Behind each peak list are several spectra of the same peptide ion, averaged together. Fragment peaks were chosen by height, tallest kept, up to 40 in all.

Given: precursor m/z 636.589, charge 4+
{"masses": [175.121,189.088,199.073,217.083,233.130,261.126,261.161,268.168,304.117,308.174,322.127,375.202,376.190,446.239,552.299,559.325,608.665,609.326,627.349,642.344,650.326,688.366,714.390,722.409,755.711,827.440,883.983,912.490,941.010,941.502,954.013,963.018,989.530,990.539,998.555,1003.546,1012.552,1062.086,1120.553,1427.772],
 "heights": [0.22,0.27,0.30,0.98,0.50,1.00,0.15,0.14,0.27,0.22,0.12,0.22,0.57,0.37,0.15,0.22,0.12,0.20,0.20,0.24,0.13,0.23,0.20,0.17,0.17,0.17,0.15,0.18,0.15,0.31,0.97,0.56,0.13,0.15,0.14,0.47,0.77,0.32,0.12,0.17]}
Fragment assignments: y(3) +SES 322.127; b(5) 627.349; b(12) 1427.772; b(12) 2+ 714.390; b(14) 2+ +PE 827.440; b(15) 2+ +I 883.983; b(16) 2+ +G 912.490; b(16) 3+ 608.665; b(17) 2+ +T 963.018; b(17) 3+ 642.344; b(18) 2+ +V 1012.552; b(19) 2+ +V 1062.086; y(2)-H2O 217.083; y(3)-H2O 304.117; b(17)-H2O 2+ 954.013; b(18)-H2O 2+ 1003.546; int(TS) 189.088
Assignment: ELRLDKITSFSHPEIGTVVVSES
Reliability: 90%
Modifications: none; Chemical formula: C112H183N29O38; Theoretical neutral mass: 2542.3279 Da; Matched intensity: 51%; Cleavages seen: 9 of 22; Protein: Protein rof (rof, P0AFW8)

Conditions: Organism: Escherichia coli. Fragmentation | HCD.